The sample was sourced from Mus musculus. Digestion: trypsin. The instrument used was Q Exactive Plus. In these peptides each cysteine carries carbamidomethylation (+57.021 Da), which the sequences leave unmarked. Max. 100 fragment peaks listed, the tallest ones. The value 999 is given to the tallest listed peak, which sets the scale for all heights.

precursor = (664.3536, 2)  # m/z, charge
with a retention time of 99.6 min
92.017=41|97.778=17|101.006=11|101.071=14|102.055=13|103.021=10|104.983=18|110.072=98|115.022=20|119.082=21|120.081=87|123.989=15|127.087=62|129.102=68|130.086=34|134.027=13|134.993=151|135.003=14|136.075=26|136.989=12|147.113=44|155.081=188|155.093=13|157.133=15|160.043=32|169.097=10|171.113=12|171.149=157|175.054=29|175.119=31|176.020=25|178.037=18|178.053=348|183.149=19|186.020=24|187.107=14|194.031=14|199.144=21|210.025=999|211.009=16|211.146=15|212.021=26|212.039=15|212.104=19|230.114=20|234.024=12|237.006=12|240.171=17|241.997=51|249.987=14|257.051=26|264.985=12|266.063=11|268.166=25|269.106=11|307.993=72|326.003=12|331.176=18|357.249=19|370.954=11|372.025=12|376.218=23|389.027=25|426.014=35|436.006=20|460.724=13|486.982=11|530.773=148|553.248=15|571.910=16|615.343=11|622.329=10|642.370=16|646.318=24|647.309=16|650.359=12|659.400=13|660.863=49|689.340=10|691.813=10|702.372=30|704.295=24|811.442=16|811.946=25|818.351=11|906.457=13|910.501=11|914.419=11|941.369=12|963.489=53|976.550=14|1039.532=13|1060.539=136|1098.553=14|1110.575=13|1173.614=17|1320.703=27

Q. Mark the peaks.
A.
ion	m/z
imm(F)	120.08
a2	127.09
y1-H2O	129.10
y1-NH3	130.09
y1	147.11
b2	155.08
int(PGG)	212.10
a3	240.17
b3	268.17
y3	357.25
y11++	530.77
y6	615.34
y7	702.37
y9	906.46
y10	963.49
y11	1060.54
y12	1173.61

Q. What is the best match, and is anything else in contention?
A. GPLPGGFSSGNPLK
Confidence: confident
Alternative assignments: none in contention